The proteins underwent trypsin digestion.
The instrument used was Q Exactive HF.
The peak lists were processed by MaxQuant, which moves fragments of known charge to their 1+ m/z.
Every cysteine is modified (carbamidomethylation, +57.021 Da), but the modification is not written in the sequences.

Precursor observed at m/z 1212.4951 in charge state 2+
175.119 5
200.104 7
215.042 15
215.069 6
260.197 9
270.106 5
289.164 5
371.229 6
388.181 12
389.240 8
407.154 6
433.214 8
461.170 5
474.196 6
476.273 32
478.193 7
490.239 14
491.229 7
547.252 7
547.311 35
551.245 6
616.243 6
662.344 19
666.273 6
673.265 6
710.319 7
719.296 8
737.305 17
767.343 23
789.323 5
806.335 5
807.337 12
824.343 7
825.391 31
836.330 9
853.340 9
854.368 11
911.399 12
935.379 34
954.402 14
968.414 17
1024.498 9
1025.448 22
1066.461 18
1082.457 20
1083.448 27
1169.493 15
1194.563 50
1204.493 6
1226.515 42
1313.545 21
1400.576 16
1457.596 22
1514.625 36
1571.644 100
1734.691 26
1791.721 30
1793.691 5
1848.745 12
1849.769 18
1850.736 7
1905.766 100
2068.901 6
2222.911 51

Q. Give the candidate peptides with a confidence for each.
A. NSGPYGGGYGGGSSGSGGGGSGYGGGSGGR
Confidence in the match: secure

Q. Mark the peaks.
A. 175.12 y1 | 289.16 y3 | 433.21 y5 | 490.24 y6 | 547.25 y7 | 616.24 b7-NH3 | 673.27 b8-NH3 | 710.32 y8 | 767.34 y9 | 836.33 b9-NH3 | 853.34 b9 | 854.37 y10 | 911.40 y11 | 968.41 y12 | 1025.45 y13 | 1082.46 y14 | 1083.45 y27 2+ | 1169.49 y15 | 1226.52 y16 | 1313.55 y17 | 1400.58 y18 | 1457.60 y19 | 1514.63 y20 | 1571.64 y21 | 1734.69 y22 | 1791.72 y23 | 1848.75 y24 | 1905.77 y25 | 2222.91 y28

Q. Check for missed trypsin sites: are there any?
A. Zero.

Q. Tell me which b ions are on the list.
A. b9.